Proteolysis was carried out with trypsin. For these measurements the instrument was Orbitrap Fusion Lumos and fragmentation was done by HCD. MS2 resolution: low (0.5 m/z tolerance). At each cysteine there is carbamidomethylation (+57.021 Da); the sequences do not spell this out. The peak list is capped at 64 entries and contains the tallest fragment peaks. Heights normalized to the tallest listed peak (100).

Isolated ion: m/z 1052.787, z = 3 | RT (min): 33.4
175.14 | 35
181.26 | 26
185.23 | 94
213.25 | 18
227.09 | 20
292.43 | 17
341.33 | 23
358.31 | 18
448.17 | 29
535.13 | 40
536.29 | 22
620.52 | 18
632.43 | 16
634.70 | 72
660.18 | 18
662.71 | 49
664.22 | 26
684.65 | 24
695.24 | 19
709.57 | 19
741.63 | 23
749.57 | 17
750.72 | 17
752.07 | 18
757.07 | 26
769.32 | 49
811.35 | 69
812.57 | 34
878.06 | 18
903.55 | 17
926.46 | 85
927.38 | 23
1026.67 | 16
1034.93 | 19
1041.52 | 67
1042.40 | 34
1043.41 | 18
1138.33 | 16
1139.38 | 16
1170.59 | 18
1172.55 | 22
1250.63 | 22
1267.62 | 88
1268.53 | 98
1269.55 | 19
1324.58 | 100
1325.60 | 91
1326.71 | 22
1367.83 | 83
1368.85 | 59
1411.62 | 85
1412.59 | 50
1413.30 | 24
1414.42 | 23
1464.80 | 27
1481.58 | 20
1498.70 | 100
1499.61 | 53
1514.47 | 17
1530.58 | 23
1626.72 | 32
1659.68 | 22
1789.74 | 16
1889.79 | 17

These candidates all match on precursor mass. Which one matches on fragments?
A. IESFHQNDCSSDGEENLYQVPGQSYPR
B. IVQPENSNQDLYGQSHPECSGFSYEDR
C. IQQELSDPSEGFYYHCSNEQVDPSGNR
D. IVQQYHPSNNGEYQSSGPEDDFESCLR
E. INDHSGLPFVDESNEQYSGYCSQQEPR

D
Matched b and y ions by option: 4 for A, 6 for B, 3 for C, 25 for D and 7 for E.

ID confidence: 99%
Explained peaks: 175.14 = y1, 185.23 = a2, 213.25 = b2, 341.33 = b3, 448.17 = y3, 535.13 = y4, 632.43 = b5, 662.71 = y11^2+, 664.22 = y5, 684.65 = b12^2+, 757.07 = b13-18^2+, 769.32 = b6, 811.35 = y6, 926.46 = y7, 927.38 = y7 iso1, 1041.52 = y8, 1042.40 = y8 iso1, 1170.59 = y9, 1250.63 = y10-17, 1267.62 = y10, 1324.58 = y11, 1325.60 = y11 iso1, 1367.83 = b12, 1368.85 = b12 iso1, 1411.62 = y12, 1412.59 = y12 iso1, 1481.58 = y13-17, 1498.70 = y13, 1499.61 = y13 iso1, 1530.58 = b13, 1626.72 = y14, 1789.74 = y15, 1889.79 = b17